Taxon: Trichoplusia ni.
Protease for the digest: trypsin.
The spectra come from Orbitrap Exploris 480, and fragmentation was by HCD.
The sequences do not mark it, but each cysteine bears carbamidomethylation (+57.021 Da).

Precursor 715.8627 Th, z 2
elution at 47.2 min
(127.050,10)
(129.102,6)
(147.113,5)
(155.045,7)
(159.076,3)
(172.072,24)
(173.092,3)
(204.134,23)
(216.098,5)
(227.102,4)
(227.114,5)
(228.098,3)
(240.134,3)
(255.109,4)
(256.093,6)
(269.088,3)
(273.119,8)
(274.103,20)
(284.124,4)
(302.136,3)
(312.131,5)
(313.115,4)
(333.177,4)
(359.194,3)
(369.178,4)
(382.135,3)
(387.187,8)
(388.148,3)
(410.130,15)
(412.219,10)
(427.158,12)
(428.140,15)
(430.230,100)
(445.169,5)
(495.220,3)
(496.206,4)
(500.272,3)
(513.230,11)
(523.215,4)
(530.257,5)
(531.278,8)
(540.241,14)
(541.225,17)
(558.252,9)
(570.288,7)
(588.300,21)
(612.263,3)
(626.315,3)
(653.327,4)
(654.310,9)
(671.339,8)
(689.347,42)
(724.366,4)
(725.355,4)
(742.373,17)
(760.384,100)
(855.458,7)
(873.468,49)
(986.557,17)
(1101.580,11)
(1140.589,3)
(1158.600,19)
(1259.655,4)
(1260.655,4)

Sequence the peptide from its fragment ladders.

With m/z 715.8627 and charge 2+, the precursor has a neutral mass of 1429.711 Da.

Reading the y ions from the C-terminus, with water plus a proton (19.018) as the start:
y1 147.113: +128.095 = K
y2 204.134: +57.021 = G
y3 333.177: +129.043 = E
y4 430.230: +97.053 = P
y5 531.278: +101.048 = T
y6 588.300: +57.022 = G
y7 689.347: +101.047 = T
y8 760.384: +71.037 = A
y9 873.468: +113.084 = L/I
y10 986.557: +113.089 = L/I
y11 1101.580: +115.023 = D
y12 1158.600: +57.020 = G
y13 1259.655: +101.055 = T
Step from the final y ion to the whole peptide (MH+): 171.06 = possibly G + N

b series read N-terminus first; origin at a proton (1.007):
b2 172.072: +171.065 = possibly G + N
b3 273.119: +101.047 = T
b5 445.169: +172.050 = possibly D + G
b6 558.252: +113.083 = L/I
b7 671.339: +113.087 = L/I
b8 742.373: +71.034 = A

Reading, N- to C-terminus: <gap 171.065>TGDLLATGTPEGK (unresolved stretches are given as masses). Mass does not tell L from I, so L stands for either.

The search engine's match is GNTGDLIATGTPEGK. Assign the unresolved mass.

- GN: calculated 171.064, observed 171.065
Whole peptide: calculated 1429.705 Da, measured 1429.711.

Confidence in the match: 99%
Ion assignments: {"430.230": "y4", "760.384": "y8", "873.468": "y9", "689.347": "y7", "172.072": "b2", "204.134": "y2", "588.300": "y6", "274.103": "internal TGD", "1158.600": "y12", "986.557": "y10", "541.225": "b6-NH3", "742.373": "b8", "428.140": "b5-NH3", "540.241": "b6-H2O", "427.158": "b5-H2O", "1101.580": "y11", "412.219": "y4-H2O", "558.252": "b6", "654.310": "b7-NH3", "531.278": "y5", "671.339": "b7", "387.187": "internal TGDL", "273.119": "b3", "855.458": "y9-H2O", "155.045": "b2-NH3", "570.288": "y6-H2O", "129.102": "y1-H2O", "256.093": "b3-NH3", "445.169": "b5", "312.131": "b4-H2O", "530.257": "a6", "216.098": "internal NT", "147.113": "y1", "1260.655": "y13 M+1", "653.327": "b7-H2O", "1259.655": "y13", "227.102": "internal PE", "333.177": "y3", "313.115": "b4-NH3", "255.109": "b3-H2O", "724.366": "b8-H2O", "284.124": "internal PEG", "159.076": "internal TG", "1140.589": "y12-H2O", "173.092": "internal AT", "388.148": "internal NTGD"}